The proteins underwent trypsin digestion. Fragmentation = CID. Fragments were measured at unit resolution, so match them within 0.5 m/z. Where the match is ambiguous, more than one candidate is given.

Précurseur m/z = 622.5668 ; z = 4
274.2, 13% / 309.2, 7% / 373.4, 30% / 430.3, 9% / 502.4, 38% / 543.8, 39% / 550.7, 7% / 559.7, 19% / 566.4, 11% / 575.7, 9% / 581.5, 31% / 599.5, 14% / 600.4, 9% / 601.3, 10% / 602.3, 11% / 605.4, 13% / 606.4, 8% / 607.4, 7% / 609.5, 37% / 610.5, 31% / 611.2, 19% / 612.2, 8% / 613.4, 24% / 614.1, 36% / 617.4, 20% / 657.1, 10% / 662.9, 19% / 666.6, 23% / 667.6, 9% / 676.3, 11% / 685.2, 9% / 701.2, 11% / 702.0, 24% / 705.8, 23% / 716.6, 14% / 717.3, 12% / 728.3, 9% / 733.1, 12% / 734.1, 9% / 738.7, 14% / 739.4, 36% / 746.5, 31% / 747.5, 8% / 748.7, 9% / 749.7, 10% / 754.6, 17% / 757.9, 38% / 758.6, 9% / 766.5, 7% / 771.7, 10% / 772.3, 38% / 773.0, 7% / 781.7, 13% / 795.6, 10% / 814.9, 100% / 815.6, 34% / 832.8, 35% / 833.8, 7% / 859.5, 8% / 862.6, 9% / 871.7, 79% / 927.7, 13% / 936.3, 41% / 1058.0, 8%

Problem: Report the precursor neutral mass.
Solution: Result 2486.238 Da; calc: (m/z − 1.00728) × 4.

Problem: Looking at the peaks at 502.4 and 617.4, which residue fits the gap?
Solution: The gap comes to 115.0. The residue that fits is aspartate (D), residue mass 115.0.

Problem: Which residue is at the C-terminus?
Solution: That is arginine (R).

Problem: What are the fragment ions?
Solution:
274.2 → y2
309.2 → y5^2
373.4 → y3
430.3 → y7^2 or b11^3
502.4 → y4
543.8 → b14^3 or y9^2
581.5 → b15^3
601.3 → y10^2
613.4 → b6-H2O
617.4 → y5
746.5 → y6
747.5 → y6 13C
754.6 → y19^3
757.9 → b13^2
814.9 → b14^2
859.5 → y7
862.6 → b15-H2O^2
871.7 → b15^2
936.3 → b16^2
1058.0 → b18^2

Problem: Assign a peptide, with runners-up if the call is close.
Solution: LLLSM(ox)GEKDHFNINLEDEVVR
How sure: 0.99

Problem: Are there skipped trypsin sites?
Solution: Total missed: 1 (after K8).

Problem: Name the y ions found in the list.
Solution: y2, y3, y4, y5, y6, y7, y10 and y19.

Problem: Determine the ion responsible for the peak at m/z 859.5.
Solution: Identity of m/z 859.5: y7 - the last 7 residues (LEDEVVR), charge 1+.